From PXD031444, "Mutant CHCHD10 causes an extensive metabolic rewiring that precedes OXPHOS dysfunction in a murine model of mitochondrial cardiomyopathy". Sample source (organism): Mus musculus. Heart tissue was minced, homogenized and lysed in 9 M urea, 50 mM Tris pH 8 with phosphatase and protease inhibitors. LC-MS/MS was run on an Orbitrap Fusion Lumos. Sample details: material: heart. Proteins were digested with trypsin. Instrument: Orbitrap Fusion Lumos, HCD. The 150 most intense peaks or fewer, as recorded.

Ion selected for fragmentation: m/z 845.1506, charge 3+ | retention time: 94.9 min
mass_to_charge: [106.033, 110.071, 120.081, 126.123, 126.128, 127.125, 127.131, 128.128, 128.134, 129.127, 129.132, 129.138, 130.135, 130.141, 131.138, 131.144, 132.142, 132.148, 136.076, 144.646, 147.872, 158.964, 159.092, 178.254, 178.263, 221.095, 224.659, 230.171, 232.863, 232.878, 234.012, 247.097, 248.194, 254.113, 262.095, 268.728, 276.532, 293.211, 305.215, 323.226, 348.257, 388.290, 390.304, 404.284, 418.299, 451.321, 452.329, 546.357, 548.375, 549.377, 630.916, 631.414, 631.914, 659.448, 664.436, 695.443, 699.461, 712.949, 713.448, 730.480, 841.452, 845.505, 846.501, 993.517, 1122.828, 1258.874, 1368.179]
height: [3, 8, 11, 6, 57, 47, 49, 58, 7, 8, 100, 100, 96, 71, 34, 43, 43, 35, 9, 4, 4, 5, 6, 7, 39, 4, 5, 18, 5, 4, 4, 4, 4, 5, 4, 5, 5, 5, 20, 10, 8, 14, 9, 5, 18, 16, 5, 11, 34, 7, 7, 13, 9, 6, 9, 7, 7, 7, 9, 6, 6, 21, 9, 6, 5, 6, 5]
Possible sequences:
- [TMTpro]-IQLADWMEDK[TMTpro]FPK[TMTpro] - 99%
Monoisotopic mass: 2532.4232 Da
Matched intensity: 75%
Bonds covered: 7 of 12
Precursor neutral mass: 2532.430 Da
Order not shown by the fragments: D5-K10
Identified fragments:
immonium F 120.08
tag reporter 126.12
tag reporter 126.13
tag reporter 127.13
tag reporter 127.13
tag reporter 128.13
tag reporter 128.13
tag reporter 129.13
tag reporter 129.13
tag reporter 129.14
tag reporter 130.14
tag reporter 130.14
tag reporter 131.14
tag reporter 131.14
tag reporter 132.14
tag reporter 132.15
immonium W 159.09
cleaved tag 305.22
a1 390.30
b1 418.30
y1 451.32
b2 546.36
y2 548.38
y2 isotope 549.38
b3 659.45
y3 695.44
b4-NH3 713.45
b4 730.48